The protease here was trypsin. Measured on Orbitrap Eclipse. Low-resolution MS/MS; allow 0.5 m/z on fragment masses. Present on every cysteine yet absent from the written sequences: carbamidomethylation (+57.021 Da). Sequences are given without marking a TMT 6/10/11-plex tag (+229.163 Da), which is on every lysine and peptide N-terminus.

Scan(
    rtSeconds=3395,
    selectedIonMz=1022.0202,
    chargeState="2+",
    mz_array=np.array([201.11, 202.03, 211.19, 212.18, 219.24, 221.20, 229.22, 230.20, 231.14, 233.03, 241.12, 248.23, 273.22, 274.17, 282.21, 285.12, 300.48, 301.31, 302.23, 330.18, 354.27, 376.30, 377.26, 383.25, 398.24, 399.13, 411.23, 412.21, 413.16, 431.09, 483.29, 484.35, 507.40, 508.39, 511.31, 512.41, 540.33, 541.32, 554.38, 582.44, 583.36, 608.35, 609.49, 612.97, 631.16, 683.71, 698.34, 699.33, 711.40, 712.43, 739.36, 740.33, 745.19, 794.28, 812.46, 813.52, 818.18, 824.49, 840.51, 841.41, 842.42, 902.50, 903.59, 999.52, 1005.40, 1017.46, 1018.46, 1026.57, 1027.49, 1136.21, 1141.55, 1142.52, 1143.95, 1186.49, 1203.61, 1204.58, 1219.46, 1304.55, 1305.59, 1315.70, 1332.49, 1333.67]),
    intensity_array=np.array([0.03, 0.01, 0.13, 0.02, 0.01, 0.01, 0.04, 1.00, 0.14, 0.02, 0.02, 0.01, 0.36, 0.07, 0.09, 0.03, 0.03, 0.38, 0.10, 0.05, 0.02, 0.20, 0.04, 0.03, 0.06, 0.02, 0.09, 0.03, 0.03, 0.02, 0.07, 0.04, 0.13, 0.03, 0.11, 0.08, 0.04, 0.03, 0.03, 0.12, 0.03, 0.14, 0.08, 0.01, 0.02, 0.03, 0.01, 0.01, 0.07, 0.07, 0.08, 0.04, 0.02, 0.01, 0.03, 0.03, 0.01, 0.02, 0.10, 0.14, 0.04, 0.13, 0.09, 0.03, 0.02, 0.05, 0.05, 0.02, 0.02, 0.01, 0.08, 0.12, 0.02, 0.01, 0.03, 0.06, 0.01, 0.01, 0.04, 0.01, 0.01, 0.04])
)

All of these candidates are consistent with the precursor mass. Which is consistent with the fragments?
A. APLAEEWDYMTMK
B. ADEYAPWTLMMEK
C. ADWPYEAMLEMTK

Choice A (APLAEEWDYMTMK). Matches among the b and y ions: 17 for A, 2 for B and 4 for C.

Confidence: secure, 99%
Fragment ions: 273.22 [a(1)], 301.31 [b(1)], 376.30 [y(1)], 377.26 [y(1) isotope], 398.24 [b(2)], 483.29 [a(3)], 507.40 [y(2)], 508.39 [y(2) isotope], 511.31 [b(3)], 554.38 [a(4)], 582.44 [b(4)], 583.36 [b(4) isotope], 608.35 [y(3)], 711.40 [b(5)], 739.36 [y(4)], 740.33 [y(4) isotope], 812.46 [a(6)], 840.51 [b(6)], 902.50 [y(5)], 903.59 [y(5) isotope], 999.52 [y(6)-H2O], 1017.46 [y(6)], 1026.57 [b(7)], 1141.55 [b(8)], 1203.61 [y(7)]